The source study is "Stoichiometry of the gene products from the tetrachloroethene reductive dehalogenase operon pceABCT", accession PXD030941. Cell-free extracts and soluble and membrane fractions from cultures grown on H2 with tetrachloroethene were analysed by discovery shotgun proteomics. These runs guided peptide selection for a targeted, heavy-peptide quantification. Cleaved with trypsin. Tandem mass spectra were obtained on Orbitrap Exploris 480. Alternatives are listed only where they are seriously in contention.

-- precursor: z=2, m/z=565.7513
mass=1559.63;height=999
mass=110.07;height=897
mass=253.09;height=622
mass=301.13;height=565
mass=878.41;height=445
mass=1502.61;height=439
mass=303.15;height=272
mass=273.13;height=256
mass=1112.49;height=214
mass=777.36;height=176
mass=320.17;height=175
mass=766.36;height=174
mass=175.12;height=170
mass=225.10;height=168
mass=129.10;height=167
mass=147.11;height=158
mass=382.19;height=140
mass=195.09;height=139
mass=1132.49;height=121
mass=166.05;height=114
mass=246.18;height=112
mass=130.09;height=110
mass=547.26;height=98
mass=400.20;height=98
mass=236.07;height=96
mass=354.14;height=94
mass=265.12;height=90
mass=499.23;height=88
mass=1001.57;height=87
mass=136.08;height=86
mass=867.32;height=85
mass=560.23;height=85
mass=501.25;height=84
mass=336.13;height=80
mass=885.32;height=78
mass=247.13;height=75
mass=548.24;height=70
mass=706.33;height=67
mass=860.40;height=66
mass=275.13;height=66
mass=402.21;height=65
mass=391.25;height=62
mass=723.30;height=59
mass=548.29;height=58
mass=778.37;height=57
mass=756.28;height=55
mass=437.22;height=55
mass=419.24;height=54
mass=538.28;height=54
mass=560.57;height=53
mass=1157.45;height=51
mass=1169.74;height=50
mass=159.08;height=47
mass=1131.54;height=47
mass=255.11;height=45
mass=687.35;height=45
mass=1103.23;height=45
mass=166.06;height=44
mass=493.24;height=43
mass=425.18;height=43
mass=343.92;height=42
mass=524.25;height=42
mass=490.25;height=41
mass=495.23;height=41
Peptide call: DHTASEDEVK (very strong)
Elemental formula: C45H71N13O21 | Monoisotopic mass: 1129.4887 Da | Precursor error: -0.6 ppm | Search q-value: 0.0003 | Precursor neutral mass: 1129.488 Da
Peak labels: 110.07 [Imm-H]; 129.10 [y1-H2O+]; 130.09 [y1-NH3+]; 147.11 [y1+]; 225.10 [a2+]; 246.18 [y2+]; 253.09 [b2+]; 336.13 [b3-H2O+]; 354.14 [b3+]; 425.18 [b4+]; 490.25 [y4+]; 499.23 [y9-H2O++]; 706.33 [y6+]; 756.28 [b7+]; 777.36 [y7+]; 860.40 [y8-H2O+]; 867.32 [b8-H2O+]; 878.41 [y8+]; 885.32 [b8+]